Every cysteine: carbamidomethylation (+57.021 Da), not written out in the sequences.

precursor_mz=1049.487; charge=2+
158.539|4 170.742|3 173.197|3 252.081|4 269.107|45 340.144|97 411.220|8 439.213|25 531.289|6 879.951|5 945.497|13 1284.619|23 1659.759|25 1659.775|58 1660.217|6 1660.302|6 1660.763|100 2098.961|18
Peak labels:
- y4, 531.289
- y8, 945.497
- y11, 1284.619
- y14, 1659.759
- b2, 269.107
- b3, 340.144
- b4, 439.213
- a4, 411.220
Call: MHAVPYDSHDVLSDENLR
Est. probability: 0.90
Intensity explained: 54%
Observed mass: 2096.959 Da

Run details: The study's record names Spodoptera frugiperda and Trichoplusia ni. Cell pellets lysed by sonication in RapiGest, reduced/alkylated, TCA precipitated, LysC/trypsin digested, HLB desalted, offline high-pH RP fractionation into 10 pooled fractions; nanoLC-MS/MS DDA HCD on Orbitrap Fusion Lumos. Sample details: strain: High Five; material: cells; extract: tryptic peptides, high pH reversed-phase prefractionated; method: MaxQuant Andromeda peak list, HCD FTMS. Digestion: trypsin. Charge deconvolution was applied to those fragments whose charge was readable.